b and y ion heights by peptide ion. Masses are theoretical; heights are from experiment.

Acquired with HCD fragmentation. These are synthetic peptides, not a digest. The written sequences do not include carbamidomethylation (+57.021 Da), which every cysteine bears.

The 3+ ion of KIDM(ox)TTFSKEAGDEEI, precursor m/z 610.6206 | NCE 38
- 132.102, 100.00 (y1)
- 242.186, 8.82 (b2)
- 357.213, 11.76 (b3)
- 599.295, 5.88 (b10^2+)
- 605.296, 7.35 (b5)
- 634.813, 4.41 (b11^2+)
- 706.344, 7.35 (b6)
- 720.837, 5.88 (b13^2+)
- 853.412, 13.24 (b7)
- 940.444, 8.82 (b8)

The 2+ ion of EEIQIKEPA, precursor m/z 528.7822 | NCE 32
- 187.108, 100.00 (y2)
- 259.092, 54.00 (b2)
- 316.150, 9.00 (y3)
- 343.198, 3.00 (y6^2+)
- 372.177, 7.00 (b3)
- 399.740, 9.00 (y7^2+)
- 444.245, 37.99 (y4)
- 464.261, 5.00 (y8^2+)
- 500.235, 8.00 (b4)
- 557.329, 34.01 (y5)
- 613.319, 3.00 (b5)
- 685.388, 20.00 (y6)
- 741.414, 2.00 (b6)
- 798.472, 9.00 (y7)
- 870.457, 12.00 (b7)

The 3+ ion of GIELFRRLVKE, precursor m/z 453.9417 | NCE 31
- 148.060, 12.00 (y1)
- 171.113, 7.00 (b2)
- 276.155, 3.00 (y2)
- 300.155, 1.00 (b3)
- 400.759, 2.00 (y6^2+)
- 436.759, 1.00 (b7^2+)
- 474.293, 3.00 (y7^2+)
- 493.301, 1.00 (b8^2+)
- 530.835, 17.00 (y8^2+)
- 542.835, 2.00 (b9^2+)
- 595.356, 100.00 (y9^2+)
- 606.882, 24.00 (b10^2+)
- 651.898, 2.00 (y10^2+)

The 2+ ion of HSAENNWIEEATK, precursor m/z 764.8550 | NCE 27
- 147.113, 20.00 (y1)
- 225.098, 100.00 (b2)
- 248.160, 35.01 (y2)
- 296.135, 12.00 (b3)
- 319.198, 31.01 (y3)
- 420.175, 7.00 (b7^2+)
- 425.178, 18.01 (b4)
- 448.240, 28.00 (y4)
- 476.717, 10.00 (b8^2+)
- 539.221, 8.00 (b5)
- 541.239, 11.00 (b9^2+)
- 577.283, 33.01 (y5)
- 605.760, 8.00 (b10^2+)
- 641.278, 4.00 (b11^2+)
- 653.264, 13.00 (b6)
- 690.367, 16.00 (y6)
- 691.802, 5.00 (b12^2+)
- 696.326, 5.00 (y12^2+)
- 839.343, 23.00 (b7)
- 876.446, 12.00 (y7)
- 952.427, 23.00 (b8)
- 990.489, 9.00 (y8)
- 1081.470, 18.01 (b9)
- 1104.532, 18.99 (y9)
- 1210.512, 18.01 (b10)
- 1233.575, 17.00 (y10)
- 1281.549, 17.00 (b11)
- 1304.612, 60.99 (y11)
- 1382.597, 8.00 (b12)
- 1391.644, 52.98 (y12)

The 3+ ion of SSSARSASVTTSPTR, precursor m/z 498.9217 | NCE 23
- 175.071, 13.00 (b2)
- 187.113, 4.00 (y3^2+)
- 230.629, 6.00 (y4^2+)
- 281.153, 10.00 (y5^2+)
- 324.159, 1.00 (b7^2+)
- 331.677, 28.00 (y6^2+)
- 367.675, 6.00 (b8^2+)
- 373.219, 52.00 (y3)
- 381.211, 4.00 (y7^2+)
- 417.209, 17.00 (b9^2+)
- 460.251, 71.00 (y4)
- 467.733, 40.99 (b10^2+)
- 489.242, 2.00 (b5)
- 518.257, 6.00 (b11^2+)
- 561.299, 96.00 (y5)
- 561.773, 3.00 (b12^2+)
- 576.274, 2.00 (b6)
- 581.812, 3.00 (y11^2+)
- 617.331, 10.00 (y12^2+)
- 647.311, 12.00 (b7)
- 660.847, 54.98 (y13^2+)
- 662.347, 100.00 (y6)
- 704.363, 8.00 (y14^2+)
- 734.343, 37.01 (b8)
- 761.415, 5.00 (y7)
- 833.411, 58.01 (b9)
- 848.447, 3.00 (y8)
- 934.459, 14.00 (b10)
- 1035.506, 2.00 (b11)

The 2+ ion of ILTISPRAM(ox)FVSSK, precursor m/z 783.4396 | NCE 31
- 147.113, 68.99 (y1)
- 227.175, 81.01 (b2)
- 234.145, 46.00 (y2)
- 321.177, 64.99 (y3)
- 328.223, 52.00 (b3)
- 420.245, 11.00 (y4)
- 563.290, 12.00 (y10^2+)
- 619.832, 30.00 (y11^2+)
- 670.356, 100.00 (y12^2+)
- 726.898, 36.01 (y13^2+)
- 1038.540, 31.01 (y9)
- 1125.572, 49.00 (y10)
- 1238.656, 25.00 (y11)
- 1245.702, 42.99 (b11)
- 1332.734, 14.00 (b12)
- 1339.704, 40.99 (y12)
- 1419.766, 15.00 (b13)

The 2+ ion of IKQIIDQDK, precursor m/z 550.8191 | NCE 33
- 147.113, 37.65 (y1)
- 242.186, 49.41 (b2)
- 262.140, 25.88 (y2)
- 370.245, 45.87 (b3)
- 390.198, 39.99 (y3)
- 483.329, 11.77 (b4)
- 494.277, 69.43 (y8^2+)
- 505.225, 83.54 (y4)
- 596.413, 4.71 (b5)
- 618.309, 92.92 (y5)
- 711.440, 2.35 (b6)
- 731.393, 97.66 (y6)
- 859.452, 100.00 (y7)
- 987.547, 15.30 (y8)

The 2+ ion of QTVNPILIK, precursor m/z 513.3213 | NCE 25
- 147.113, 22.00 (y1)
- 230.114, 14.00 (b2)
- 260.197, 17.00 (y2)
- 292.213, 2.00 (y5^2+)
- 329.182, 2.00 (b3)
- 349.234, 7.00 (y6^2+)
- 373.281, 17.00 (y3)
- 398.768, 6.00 (y7^2+)
- 443.225, 2.00 (b4)
- 486.365, 3.00 (y4)
- 583.418, 100.00 (y5)
- 697.461, 42.99 (y6)
- 766.446, 1.00 (b7)
- 796.529, 30.00 (y7)
- 897.577, 7.00 (y8)

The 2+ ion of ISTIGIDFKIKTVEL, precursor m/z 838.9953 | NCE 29
- 132.102, 16.42 (y1)
- 201.123, 34.33 (b2)
- 302.171, 31.35 (b3)
- 360.213, 7.46 (y3)
- 461.261, 20.90 (y4)
- 472.277, 22.39 (b5)
- 589.356, 25.37 (y5)
- 608.869, 20.90 (b11^2+)
- 631.871, 29.86 (y11^2+)
- 659.392, 16.42 (b12^2+)
- 688.413, 20.90 (y12^2+)
- 702.440, 10.45 (y6)
- 708.927, 19.40 (b13^2+)
- 738.937, 31.35 (y13^2+)
- 773.448, 100.00 (b14^2+)
- 782.453, 49.24 (y14^2+)
- 975.551, 8.95 (b9)
- 977.603, 29.86 (y8)
- 1088.635, 22.39 (b10)
- 1092.630, 47.75 (y9)
- 1205.714, 11.94 (y10)
- 1216.730, 34.33 (b11)
- 1262.735, 56.74 (y11)
- 1375.820, 11.94 (y12)
- 1416.846, 13.43 (b13)